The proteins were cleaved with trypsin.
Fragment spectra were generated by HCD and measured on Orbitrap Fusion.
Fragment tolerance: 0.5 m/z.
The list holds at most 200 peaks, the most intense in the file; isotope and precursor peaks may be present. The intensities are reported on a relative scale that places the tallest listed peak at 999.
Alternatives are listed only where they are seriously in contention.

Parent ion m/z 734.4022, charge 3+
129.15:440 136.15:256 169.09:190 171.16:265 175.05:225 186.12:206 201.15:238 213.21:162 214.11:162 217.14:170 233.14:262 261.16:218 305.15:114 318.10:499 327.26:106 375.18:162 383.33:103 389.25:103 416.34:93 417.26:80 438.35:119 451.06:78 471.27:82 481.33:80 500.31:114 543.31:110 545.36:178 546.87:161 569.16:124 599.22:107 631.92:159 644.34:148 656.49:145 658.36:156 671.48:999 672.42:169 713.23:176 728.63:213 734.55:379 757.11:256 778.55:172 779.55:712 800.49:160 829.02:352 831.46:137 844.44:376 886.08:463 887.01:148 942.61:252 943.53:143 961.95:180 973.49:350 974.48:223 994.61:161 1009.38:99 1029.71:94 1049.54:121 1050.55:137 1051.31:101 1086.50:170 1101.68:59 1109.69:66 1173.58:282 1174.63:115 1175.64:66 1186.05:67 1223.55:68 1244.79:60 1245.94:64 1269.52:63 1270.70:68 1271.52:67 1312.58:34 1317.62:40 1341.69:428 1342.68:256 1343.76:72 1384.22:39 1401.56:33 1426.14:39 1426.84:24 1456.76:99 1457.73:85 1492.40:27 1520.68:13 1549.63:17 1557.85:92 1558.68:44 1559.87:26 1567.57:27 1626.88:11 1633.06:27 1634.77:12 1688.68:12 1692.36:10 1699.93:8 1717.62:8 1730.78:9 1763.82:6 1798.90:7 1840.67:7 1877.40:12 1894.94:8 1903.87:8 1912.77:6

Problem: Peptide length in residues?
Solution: Its length is 20 residues.

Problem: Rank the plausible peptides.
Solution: GLM(+15.99)LNVTDPASIESVLEKIR
Confidence in the match: high, 99%

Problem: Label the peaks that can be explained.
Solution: 171.16 b2, 175.05 y1, 318.10 b3, 416.34 y3, 545.36 y4, 644.34 b6, 658.36 y5, 671.48 y12++, 779.55 y14++, 829.02 y15++ or b16++, 844.44 y7, 886.08 y16++, 942.61 y17++, 973.49 y8, 974.48 y8 13C, 1086.50 y9, 1173.58 y10, 1174.63 y10 13C, 1244.79 y11, 1341.69 y12, 1342.68 y12 13C, 1456.76 y13, 1457.73 y13 13C, 1557.85 y14, 1558.68 y14 13C